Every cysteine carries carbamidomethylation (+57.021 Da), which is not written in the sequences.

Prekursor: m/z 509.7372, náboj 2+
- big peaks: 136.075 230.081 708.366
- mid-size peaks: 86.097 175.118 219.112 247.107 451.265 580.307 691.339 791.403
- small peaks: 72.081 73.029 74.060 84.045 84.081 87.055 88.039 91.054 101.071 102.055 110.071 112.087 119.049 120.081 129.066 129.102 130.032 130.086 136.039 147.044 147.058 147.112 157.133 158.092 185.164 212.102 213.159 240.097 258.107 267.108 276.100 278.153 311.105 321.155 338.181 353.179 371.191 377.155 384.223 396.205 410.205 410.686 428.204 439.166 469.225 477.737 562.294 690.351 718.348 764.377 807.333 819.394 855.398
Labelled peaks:
* 84.045 = E-H2O immonium
* 86.097 = L/I immonium
* 101.071 = Q immonium
* 102.055 = E immonium
* 112.087 = R-NH3 immonium
* 136.075 = Y immonium
* 158.092 = y1-NH3
* 175.118 = y1
* 240.097 = internal QE-H2O
* 247.107 = b2-CH4SO
* 258.107 = internal QE
* 276.100 = internal M[+15.9949]Q
* 311.105 = b2
* 321.155 = y2-NH3
* 338.181 = y2
* 353.179 = internal QEI-H2O
* 371.191 = internal QEI
* 396.205 = y6-CH4SO++
* 428.204 = y6++
* 439.166 = b3
* 451.265 = y3
* 477.737 = parent-CH4SO++
* 562.294 = y4-H2O
* 580.307 = y4
* 690.351 = y5-H2O
* 691.339 = y5-NH3
* 708.366 = y5
* 791.403 = y6-CH4SO
* 855.398 = y6
Matches:
* YM[+15.9949]QEIYR 99%
Modified residues: oxidation on M2; Chemical formula: C45H67N11O14S; Mass error: +0.9 ppm; Explained intensity: 66%; Peptide ends: one end was not made by the enzyme

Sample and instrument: The sample was sourced from Mytilus edulis. The digesting enzyme was trypsin. Which instrument? Q Exactive.